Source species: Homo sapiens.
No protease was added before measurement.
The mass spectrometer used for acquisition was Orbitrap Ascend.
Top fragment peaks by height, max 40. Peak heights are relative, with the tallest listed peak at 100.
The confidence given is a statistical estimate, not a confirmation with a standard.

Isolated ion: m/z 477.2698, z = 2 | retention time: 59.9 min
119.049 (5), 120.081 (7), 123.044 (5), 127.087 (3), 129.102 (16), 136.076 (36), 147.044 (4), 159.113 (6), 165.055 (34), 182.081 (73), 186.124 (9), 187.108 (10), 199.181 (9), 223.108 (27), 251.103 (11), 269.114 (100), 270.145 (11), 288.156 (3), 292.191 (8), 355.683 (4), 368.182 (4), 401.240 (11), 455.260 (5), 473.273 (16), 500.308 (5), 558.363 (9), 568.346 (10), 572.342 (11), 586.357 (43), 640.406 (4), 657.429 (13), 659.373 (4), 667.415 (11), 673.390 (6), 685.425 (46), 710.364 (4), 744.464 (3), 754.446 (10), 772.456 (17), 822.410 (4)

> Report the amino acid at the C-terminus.
Tyrosine, written Y.

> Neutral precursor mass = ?
It is 952.525 Da, since (m/z − 1.00728) × 2 gives that value.

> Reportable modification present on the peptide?
Nope.

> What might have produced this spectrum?
GKSSLIVSY - 98%

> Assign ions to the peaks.
136.076 → Y immonium
159.113 → internal VS-CO
182.081 → y1
186.124 → b2
187.108 → internal VS
251.103 → y2-H2O
269.114 → y2
270.145 → internal SSL-H2O
288.156 → internal SSL
368.182 → y3
401.240 → internal SSLI
455.260 → b5-H2O
473.273 → b5
558.363 → a6
568.346 → b6-H2O
586.357 → b6
657.429 → a7
667.415 → b7-H2O
685.425 → b7
744.464 → a8
754.446 → b8-H2O
772.456 → b8

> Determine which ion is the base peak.
m/z 269.114 represents y2, namely the last 2 residues (SY), charge 1+.

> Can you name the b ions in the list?
b2, b5, b6, b7 and b8.

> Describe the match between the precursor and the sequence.
theoretical_mz=477.2687; error=+2.2 ppm.